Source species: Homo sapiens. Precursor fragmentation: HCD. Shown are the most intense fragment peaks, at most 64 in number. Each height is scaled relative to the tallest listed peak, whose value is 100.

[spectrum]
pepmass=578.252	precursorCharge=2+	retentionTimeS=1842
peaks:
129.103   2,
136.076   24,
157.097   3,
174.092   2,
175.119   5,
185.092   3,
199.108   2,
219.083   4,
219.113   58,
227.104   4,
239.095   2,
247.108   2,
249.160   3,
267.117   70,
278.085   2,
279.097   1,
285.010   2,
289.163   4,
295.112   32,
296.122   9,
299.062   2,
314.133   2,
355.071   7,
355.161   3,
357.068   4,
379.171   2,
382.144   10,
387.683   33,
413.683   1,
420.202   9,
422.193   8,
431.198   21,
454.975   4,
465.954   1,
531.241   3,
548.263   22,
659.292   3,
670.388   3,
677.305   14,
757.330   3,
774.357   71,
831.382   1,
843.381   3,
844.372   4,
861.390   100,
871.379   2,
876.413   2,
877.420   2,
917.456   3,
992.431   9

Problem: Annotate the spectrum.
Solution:
y1 +R: 175.119
y2 +N: 289.163
y3 +M: 420.202
y4 +Q: 548.263
y5 +E: 677.305
y6 +P: 774.357
y6++: 387.683
y7 +S: 861.390
y7++: 431.198
y8 +M: 992.431
b2 +YM: 295.112
b3 +S: 382.144
y5-H2O: 659.292
y6-NH3: 757.330
y6-NH3++: 379.171
y7-H2O: 843.381
y7-H2O++: 422.193
a2: 267.117
internal-SP-CO: 157.097
internal-SP: 185.092
internal-PE-CO: 199.108
internal-PE: 227.104
internal-SPE-H2O: 296.122
internal-SPE: 314.133
internal-PEQ: 355.161
imm. Y: 136.076

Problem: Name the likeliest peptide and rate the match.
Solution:
* YMSPEQMNR (0.99)

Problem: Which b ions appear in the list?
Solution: b2 and b3.

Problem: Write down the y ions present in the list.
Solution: y1, y2, y3, y4, y5, y6, y7 and y8.

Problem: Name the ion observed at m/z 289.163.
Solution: The signal at m/z 289.163 is annotated y2: the last 2 residues (NR), charge 1+.

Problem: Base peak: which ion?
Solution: Peak at m/z 861.390, assigned y7: the last 7 residues (SPEQMNR), charge 1+.